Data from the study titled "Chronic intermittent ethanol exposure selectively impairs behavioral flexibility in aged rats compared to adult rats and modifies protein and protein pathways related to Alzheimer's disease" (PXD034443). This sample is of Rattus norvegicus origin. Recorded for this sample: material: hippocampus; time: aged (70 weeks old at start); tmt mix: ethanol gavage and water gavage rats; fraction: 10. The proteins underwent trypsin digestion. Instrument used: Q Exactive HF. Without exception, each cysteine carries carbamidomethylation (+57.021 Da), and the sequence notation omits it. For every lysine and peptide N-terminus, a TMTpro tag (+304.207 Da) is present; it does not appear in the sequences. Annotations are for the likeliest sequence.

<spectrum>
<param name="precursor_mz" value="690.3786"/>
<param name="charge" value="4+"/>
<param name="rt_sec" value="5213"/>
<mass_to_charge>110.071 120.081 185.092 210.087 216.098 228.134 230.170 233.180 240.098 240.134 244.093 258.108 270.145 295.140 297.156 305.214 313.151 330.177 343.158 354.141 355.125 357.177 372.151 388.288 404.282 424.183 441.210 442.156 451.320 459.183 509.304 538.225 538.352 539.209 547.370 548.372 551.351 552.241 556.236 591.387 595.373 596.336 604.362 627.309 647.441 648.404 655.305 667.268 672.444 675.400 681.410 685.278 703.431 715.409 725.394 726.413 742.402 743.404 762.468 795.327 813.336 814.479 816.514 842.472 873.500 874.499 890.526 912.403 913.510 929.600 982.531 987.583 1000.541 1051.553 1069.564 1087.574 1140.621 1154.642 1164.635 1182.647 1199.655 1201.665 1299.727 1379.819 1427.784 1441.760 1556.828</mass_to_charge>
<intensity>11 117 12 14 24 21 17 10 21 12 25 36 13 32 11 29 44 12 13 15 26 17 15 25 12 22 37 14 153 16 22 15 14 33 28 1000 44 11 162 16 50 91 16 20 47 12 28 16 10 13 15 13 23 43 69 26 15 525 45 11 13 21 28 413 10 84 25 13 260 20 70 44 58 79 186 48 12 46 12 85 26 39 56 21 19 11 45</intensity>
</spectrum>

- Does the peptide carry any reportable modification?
  No modifications to list.

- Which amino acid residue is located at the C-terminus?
  Lysine (K)

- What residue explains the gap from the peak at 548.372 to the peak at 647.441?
  Gap 99.069: valine (V), residue mass 99.068.

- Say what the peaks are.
  120.081  immonium F
185.092  PS internal
216.098  SQ internal
228.134  VQ internal
240.098  QE-H2O internal
244.093  QD internal
258.108  QE internal
295.140  PSQ-H2O internal
305.214  intact tag
313.151  PSQ internal
357.177  VQE internal
372.151  QQD internal
441.210  PSQQ internal
451.320  y1
459.183  SQQD internal
509.304  b2
548.372  y2
556.236  PSQQD internal
596.336  b3
647.441  y3
655.305  PSQQDV internal
715.409  a4
725.394  b4-H2O
743.404  b4
762.468  y4
814.479  a5
842.472  b5
873.500  y5-NH3
890.526  y5
913.510  b6
982.531  b7-H2O
1000.541  b7
1069.564  b8-H2O
1087.574  b8
1182.647  b9-H2O
1299.727  b10
1427.784  b11
1441.760  y10-H2O
1556.828  b12

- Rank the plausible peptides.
  1. GFSFVASSLVQEPSQQDVPK - 0.99